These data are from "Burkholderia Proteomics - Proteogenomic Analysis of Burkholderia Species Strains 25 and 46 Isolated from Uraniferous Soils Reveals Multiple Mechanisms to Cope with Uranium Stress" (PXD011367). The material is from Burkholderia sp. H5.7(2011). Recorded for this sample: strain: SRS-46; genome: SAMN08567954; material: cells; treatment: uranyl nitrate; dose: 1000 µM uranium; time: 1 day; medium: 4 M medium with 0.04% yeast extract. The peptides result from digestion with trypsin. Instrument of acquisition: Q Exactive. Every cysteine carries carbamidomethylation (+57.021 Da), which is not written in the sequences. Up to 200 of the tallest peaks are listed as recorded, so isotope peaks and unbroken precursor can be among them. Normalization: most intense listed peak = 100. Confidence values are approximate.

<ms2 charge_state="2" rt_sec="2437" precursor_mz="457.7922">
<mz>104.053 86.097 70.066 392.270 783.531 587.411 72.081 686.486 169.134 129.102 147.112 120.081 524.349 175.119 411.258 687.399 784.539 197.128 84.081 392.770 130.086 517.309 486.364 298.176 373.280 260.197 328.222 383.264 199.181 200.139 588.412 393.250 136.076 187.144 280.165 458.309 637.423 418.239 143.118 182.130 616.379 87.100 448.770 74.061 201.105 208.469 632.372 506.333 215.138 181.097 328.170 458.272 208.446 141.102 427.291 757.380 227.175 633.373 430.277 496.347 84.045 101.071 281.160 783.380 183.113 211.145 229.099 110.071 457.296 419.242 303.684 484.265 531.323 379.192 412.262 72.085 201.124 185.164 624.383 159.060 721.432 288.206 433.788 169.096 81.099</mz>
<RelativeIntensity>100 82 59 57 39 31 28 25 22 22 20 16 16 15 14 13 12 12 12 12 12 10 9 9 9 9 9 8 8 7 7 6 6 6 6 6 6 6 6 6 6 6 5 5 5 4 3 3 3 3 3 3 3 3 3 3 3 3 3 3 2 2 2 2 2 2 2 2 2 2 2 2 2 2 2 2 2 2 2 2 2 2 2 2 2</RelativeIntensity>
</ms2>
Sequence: MPVTILLK (secure)
Elemental formula: C43H79N9O10S
Precursor error: +3.0 ppm
Intensity explained: 77%
Precursor neutral mass: 913.570 Da
Fragment assignments:
ion	m/z
imm P	70.066
imm V	72.081
imm T	74.061
imm K-NH3	84.081
imm L/I	86.097
imm L/I 13C	87.100
imm M	104.053
y1-H2O	129.102
y1-NH3	130.086
y1	147.112
int. PV-CO	169.134
int. VT-H2O	183.113
int. TI-CO	187.144
int. PV	197.128
int. IL-CO	199.181
a2	201.105
int. VT	201.124
int. TI	215.138
int. IL	227.175
b2	229.099
y2	260.197
int. PVT-H2O	280.165
int. PVT	298.176
b3	328.170
int. TIL	328.222
y3	373.280
y7-H2O^2+	383.264
y7^2+	392.270
y7^2+ 13C	392.770
int. PVTI	411.258
int. PVTI 13C	412.262
int. VTIL	427.291
y4	486.364
y5	587.411
y5 13C	588.412
int. PVTILL	637.423
y6	686.486
y7	783.531
y7 13C	784.539